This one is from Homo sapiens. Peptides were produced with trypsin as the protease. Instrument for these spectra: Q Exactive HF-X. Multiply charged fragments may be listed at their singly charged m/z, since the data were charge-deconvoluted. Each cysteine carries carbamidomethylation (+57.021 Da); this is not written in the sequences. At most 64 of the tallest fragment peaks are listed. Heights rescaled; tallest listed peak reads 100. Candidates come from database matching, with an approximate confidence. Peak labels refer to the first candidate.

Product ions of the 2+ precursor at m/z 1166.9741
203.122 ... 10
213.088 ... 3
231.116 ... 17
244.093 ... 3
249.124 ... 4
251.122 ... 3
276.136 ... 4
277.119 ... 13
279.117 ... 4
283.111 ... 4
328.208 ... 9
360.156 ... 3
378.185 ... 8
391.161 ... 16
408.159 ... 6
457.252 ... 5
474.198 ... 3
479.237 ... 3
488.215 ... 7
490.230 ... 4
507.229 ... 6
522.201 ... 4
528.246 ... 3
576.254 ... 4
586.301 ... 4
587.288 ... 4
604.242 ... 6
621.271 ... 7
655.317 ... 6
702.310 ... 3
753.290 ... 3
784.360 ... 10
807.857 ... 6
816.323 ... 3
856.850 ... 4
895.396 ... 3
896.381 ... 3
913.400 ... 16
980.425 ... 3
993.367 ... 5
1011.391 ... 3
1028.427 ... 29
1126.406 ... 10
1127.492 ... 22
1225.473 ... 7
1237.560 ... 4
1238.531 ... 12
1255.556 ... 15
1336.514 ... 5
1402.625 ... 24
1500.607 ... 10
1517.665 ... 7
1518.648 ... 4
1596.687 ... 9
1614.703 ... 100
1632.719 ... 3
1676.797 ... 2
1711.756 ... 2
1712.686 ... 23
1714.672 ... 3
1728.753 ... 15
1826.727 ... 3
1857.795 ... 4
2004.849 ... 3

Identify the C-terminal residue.
R, that is, arginine.

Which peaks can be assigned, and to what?
328.208: y2, 457.252: y3, 586.301: y4, 753.290: y5, 1011.391: y7, 1126.406: y8, 1225.473: y9, 1500.607: y11, 1712.686: y13, 856.850: y13^2+, 1826.727: y14, 231.116: b2, 378.185: b3, 507.229: b4, 621.271: b5, 980.425: b8, 655.317: y5-H3PO4, 784.360: y6-H3PO4, 913.400: y7-H3PO4, 993.367: y7-H2O, 1028.427: y8-H3PO4, 1127.492: y9-H3PO4, 1255.556: y10-H3PO4, 1336.514: y10-NH3, 1402.625: y11-H3PO4, 1517.665: y12-H3PO4, 1614.703: y13-H3PO4, 807.857: y13-H3PO4^2+, 1728.753: y14-H3PO4, 1857.795: y15-H3PO4, 2004.849: y16-H3PO4, 604.242: b5-NH3, 816.323: b7-NH3, 203.122: a2, 479.237: a4, 213.088: internal-PD, 244.093: internal-EN, 249.124: internal-FE-CO, 251.122: internal-MF-CO, 276.136: internal-FQ, 277.119: internal-FE, 279.117: internal-MF, 360.156: internal-PDF, 391.161: internal-FEN, 408.159: internal-MFE, 474.198: internal-NPDF, 488.215: internal-FENP, 490.230: internal-DFQV, 522.201: internal-MFEN, 587.288: internal-PDFQV, 702.310: internal-PDFQVD

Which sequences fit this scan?
VMFENPDFQVDEES[Phospho]EEFR[Label:13C(6)] [near certain]

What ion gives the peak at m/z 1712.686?
Peak m/z 1712.686 -> y13: the last 13 residues (PDFQVDEESEEFR), charge 1+.

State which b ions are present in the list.
b2, b3, b4, b5 and b8.

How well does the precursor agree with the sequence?
The computed m/z is 1166.9742; the error is therefore -0.1 ppm.

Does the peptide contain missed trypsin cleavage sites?
Missed cleavages: none.